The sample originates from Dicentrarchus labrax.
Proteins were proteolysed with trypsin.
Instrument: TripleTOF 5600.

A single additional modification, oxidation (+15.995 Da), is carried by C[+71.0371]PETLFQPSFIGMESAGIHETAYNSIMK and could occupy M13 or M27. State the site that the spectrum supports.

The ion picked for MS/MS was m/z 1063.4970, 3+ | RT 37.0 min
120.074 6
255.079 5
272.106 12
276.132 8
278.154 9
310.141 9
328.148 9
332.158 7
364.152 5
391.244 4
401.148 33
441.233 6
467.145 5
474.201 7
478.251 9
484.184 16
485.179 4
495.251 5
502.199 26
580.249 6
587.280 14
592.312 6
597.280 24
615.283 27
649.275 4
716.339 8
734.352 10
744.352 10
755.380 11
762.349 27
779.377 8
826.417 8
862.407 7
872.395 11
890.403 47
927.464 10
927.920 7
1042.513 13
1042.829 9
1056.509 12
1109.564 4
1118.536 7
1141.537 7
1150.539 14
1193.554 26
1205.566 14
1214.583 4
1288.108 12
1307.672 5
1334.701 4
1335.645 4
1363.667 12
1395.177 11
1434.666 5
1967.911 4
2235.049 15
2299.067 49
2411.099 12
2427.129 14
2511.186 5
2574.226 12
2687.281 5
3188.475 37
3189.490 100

site: M13 | peptide: C[+71.0371]PETLFQPSFIGM[+15.9949]ESAGIHETAYNSIMK. y9 at 1056.509, y10 at 1193.554 and y12 at 1363.667 can be explained by M13 but not by M27.

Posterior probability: 99%
Labelled peaks: 278.154: y2 | 391.244: y3 | 592.312: y5 | 755.380: y6 | 826.417: y7 | 927.464: y8 | 1056.509: y9 | 1193.554: y10 | 597.280: y10^2 | 1363.667: y12 | 927.920: y17^2 | 1967.911: y18 | 2299.067: y21 | 2427.129: y22 | 2574.226: y23 | 2687.281: y24 | 272.106: b2 | 401.148: b3 | 502.199: b4 | 615.283: b5 | 762.349: b6 | 890.403: b7 | 1141.537: y21-NH3^2 | 1205.566: y22-NH3^2 | 1335.645: y24-NH3^2 | 484.184: b4-H2O | 744.352: b6-H2O | 872.395: b7-H2O | 474.201: a4 | 734.352: a6 | 862.407: a7 | 3188.475: precursor | 276.132: int(FQ) | 310.141: int(PET-H2O) | 328.148: int(PET) | 332.158: int(PSF) | 441.233: int(PETL) | 3189.490: precursor iso1